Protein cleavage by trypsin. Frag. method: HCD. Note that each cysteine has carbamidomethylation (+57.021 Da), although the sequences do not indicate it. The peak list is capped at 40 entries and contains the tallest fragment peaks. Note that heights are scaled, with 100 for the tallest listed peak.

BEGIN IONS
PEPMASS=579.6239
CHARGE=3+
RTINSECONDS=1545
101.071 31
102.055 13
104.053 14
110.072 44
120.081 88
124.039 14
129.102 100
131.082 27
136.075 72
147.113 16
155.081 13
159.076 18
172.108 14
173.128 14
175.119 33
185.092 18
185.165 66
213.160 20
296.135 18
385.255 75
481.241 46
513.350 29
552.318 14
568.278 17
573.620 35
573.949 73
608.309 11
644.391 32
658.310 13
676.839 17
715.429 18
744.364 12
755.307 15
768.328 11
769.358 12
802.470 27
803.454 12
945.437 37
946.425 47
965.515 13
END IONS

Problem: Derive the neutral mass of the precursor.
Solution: 1735.850 Da, found by subtracting 1.00728 from the m/z and multiplying the difference by 3.

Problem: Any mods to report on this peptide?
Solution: Negative.

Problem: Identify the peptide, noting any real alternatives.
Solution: QAGQHSYYSAMKPIR
Est. probability: 99%
Not ruled out: none found

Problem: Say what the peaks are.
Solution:
y1 175.119
y3 385.255
y4 513.350
y5 644.391
y6 715.429
y7 802.470
y8 965.515
y10^2 608.309
y11^2 676.839
b6-H2O^2 296.135
b7-NH3 755.307
a1 101.071
a2 172.108
p-H2O^3 573.620
p-NH3^3 573.949
int SA-CO 131.082
int SA 159.076
immonium M 104.053
immonium H 110.072
immonium Y 136.075

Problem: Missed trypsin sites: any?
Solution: Missed cleavages: none.

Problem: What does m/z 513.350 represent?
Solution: For m/z 513.350, the assignment is y4: the last 4 residues (KPIR), charge 1+.

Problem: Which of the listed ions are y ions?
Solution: y1, y3, y4, y5, y6, y7, y8, y10 and y11.

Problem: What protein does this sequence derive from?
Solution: Spermatogenesis-associated protein 4 (SPATA4, Q8NEY3), residues 285 to 299.